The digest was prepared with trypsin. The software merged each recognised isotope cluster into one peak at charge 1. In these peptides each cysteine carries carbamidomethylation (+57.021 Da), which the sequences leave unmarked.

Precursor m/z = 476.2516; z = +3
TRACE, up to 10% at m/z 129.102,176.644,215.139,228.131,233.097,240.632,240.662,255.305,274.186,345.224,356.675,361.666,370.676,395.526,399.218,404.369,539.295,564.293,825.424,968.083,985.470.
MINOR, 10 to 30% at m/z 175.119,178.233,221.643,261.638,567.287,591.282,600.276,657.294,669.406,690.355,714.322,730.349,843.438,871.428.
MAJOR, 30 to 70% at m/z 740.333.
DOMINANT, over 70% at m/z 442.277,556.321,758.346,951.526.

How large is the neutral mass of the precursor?
Applying (m/z − 1.00728) × 3 yields 1425.733 Da.

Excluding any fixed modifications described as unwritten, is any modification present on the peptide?
No, nothing to report.

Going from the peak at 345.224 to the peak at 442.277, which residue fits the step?
Difference 97.053, in line with proline (P) (residue mass 97.053).

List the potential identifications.
AREAGDGTINPAVR
Posterior probability: 0.99
Other possibilities: none in contention

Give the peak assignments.
175.119 y1, 274.186 y2, 345.224 y3, 442.277 y4, 221.643 y4++, 556.321 y5, 669.406 y6, 600.276 b6, 657.294 b7, 758.346 b8, 871.428 b9, 985.470 b10, 539.295 y5-NH3, 740.333 b8-H2O, 730.349 a8, 843.438 a9, 215.139 int TI